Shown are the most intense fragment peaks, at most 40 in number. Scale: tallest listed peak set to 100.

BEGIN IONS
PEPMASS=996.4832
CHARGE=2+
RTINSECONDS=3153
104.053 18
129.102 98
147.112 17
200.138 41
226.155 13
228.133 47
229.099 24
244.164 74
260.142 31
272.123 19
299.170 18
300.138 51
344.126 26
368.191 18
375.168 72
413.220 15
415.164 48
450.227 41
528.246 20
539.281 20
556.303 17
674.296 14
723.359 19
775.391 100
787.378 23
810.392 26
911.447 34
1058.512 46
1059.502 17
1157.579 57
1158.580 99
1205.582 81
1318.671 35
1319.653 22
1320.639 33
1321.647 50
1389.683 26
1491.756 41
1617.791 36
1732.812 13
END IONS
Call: MKDPMAIFFTSGTTGYPK
Assignment confidence: 0.99
PTMs: none
Molecular formula: C91H138N20O26S2
Precursor error: -0.7 ppm
Matched intensity: 54%
Source protein: Acyl-coenzyme A synthetase ACSM1, mitochondrial (Acsm1, Q91VA0)
Residues: 213-230
Species: Mus musculus
Assignments: 104.053 = imm. M, 129.102 = y1-H2O, 147.112 = y1, 226.155 = y2-H2O, 244.164 = y2, 260.142 = b2, 300.138 = int. PMA, 344.126 = int. DPM, 375.168 = b3, 413.220 = int. PMAI, 415.164 = int. DPMA, 674.296 = b6, 723.359 = y7, 787.378 = b7, 810.392 = y8, 911.447 = y9, 1058.512 = y10, 1205.582 = y11, 1318.671 = y12, 1389.683 = y13, 1617.791 = y15, 1732.812 = y16
Probable co-eluting peptide: NIASLGIYPAVDPLDSTSR (2+, m/z 995.02): 228.133 = b2, 299.170 = b3, 450.227 = y4, 556.303 = b6, 775.391 = y7, 1157.579 = y11, 1320.639 = y12

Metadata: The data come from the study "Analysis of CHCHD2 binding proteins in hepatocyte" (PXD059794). Material from Mus musculus was analysed. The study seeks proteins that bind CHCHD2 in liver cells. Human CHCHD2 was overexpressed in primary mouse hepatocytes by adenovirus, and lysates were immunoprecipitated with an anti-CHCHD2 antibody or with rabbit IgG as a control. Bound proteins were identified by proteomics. Conditions of this sample: material: primary hepatocytes; genotype: overexpression of human CHCHD2 (adenovirus); extract: co-immunoprecipitation eluate. Peptides were generated by digestion with trypsin. Analysis was carried out on Q Exactive HF.